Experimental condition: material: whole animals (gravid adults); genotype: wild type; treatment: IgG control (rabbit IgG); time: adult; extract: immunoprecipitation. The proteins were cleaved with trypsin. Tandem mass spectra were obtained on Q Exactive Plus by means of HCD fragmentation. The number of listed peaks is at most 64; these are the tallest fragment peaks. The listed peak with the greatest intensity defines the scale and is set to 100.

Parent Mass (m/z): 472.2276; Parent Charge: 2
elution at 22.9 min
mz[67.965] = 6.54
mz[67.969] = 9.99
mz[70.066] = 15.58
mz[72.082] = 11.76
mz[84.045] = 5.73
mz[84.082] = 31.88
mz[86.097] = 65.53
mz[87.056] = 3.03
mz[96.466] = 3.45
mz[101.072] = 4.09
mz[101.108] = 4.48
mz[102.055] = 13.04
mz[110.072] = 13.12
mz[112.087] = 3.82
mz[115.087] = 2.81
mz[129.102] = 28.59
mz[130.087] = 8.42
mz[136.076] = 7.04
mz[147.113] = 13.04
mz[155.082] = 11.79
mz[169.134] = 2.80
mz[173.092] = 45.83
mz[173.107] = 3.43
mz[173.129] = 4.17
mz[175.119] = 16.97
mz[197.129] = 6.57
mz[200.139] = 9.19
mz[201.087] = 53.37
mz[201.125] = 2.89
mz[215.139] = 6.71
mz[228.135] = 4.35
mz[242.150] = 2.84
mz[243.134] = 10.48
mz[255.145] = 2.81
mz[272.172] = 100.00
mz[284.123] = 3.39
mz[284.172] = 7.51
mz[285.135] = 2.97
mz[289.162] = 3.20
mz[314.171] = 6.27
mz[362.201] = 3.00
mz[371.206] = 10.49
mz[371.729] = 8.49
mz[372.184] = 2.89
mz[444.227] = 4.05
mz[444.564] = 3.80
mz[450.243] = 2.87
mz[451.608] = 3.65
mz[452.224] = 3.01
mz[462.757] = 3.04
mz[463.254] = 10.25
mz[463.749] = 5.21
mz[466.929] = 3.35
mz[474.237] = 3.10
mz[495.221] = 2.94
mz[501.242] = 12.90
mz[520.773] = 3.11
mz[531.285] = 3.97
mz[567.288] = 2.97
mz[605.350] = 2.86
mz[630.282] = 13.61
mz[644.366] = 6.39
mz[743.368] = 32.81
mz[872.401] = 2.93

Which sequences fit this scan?
AELENDPR - 0.99

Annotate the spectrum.
  175.119 y1
  272.172 y2
  501.242 y4
  630.282 y5
  743.368 y6
  372.184 y6++
  201.087 b2
  314.171 b3
  255.145 y2-NH3
  173.092 a2
  215.139 int EL-CO
  243.134 int EL
  70.066 immonium P
  84.045 immonium E-H2O
  86.097 immonium L/I
  87.056 immonium N
  102.055 immonium E
  112.087 immonium R-NH3

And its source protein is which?
phospholipase A2 (WBGene00095726, A0A2A6BJM1, Pristionchus pacificus), residues 784 to 791.

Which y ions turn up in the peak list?
y1, y2, y4, y5 and y6.

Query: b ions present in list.
b2 and b3.

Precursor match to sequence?
Compared with the calculated m/z (472.2276), the error amounts to 0.0 ppm.